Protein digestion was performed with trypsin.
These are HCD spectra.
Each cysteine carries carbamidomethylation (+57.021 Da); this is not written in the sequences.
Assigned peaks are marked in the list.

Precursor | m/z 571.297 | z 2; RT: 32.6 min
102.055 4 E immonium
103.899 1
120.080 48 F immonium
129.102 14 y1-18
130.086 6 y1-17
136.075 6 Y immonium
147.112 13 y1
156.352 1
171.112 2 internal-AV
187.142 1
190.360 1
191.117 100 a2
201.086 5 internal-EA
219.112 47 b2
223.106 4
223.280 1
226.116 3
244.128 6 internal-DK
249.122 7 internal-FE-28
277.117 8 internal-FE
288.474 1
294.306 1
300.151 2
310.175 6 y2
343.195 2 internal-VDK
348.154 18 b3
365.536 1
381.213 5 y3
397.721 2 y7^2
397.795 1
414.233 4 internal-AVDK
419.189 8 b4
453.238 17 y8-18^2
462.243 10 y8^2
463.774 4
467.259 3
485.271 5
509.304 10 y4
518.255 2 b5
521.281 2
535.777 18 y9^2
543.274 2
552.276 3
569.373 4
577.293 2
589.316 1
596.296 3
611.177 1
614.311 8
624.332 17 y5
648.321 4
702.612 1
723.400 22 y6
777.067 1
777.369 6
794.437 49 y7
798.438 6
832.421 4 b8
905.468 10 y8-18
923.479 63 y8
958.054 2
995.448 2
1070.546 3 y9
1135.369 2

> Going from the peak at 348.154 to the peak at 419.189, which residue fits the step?
Here the gap is 71.035, a match for alanine (A) with its residue mass of 71.037.

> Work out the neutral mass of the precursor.
1140.579 Da [(m/z − 1.00728) × 2].

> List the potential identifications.
AFEAVDKAYK [99%]

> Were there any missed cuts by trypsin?
1 altogether: after K7.